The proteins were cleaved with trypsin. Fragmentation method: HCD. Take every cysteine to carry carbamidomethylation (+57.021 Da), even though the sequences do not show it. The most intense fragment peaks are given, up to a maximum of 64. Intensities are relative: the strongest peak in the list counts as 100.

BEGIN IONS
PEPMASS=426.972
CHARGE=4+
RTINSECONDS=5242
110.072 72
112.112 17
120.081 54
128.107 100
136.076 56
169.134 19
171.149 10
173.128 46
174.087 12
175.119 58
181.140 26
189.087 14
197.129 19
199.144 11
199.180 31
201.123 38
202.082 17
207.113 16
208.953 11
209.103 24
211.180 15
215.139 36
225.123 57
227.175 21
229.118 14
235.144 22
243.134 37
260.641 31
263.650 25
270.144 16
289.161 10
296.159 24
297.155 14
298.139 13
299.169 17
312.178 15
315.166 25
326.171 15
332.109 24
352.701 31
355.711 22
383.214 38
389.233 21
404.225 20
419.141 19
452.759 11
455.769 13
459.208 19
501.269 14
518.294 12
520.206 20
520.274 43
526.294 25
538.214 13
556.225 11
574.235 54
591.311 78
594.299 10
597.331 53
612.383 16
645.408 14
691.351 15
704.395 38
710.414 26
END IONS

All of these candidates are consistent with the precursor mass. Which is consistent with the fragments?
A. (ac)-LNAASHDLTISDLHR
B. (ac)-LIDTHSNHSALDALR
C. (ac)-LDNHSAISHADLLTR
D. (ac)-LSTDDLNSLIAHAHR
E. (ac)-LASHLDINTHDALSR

Pick D, (ac)-LSTDDLNSLIAHAHR. The b and y ion matches total 3 for A, 1 for B, 1 for C, 13 for D and 1 for E.

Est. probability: 99%
Peak annotations:
128.107: a1
591.311: y5
110.072: immonium H
175.119: y1
225.123: b2-H2O
574.235: b5
173.128: int. SL-CO
520.274: y4
201.123: int. SL
383.214: y3
704.395: y6
243.134: b2
215.139: a2
199.180: int. LI-CO
260.641: y4^2
352.701: y6^2
315.166: int. LNS
296.159: y5^2
332.109: int. TDD
209.103: int. AH
227.175: int. LI
419.141: int. STDD
459.208: b4
202.082: int. NS
326.171: b3-H2O
312.178: y2
501.269: y9-NH3^2
229.118: int. DL
189.087: int. ST
297.155: int. LNS-H2O
174.087: int. NS-CO
556.225: b5-H2O
452.759: y8^2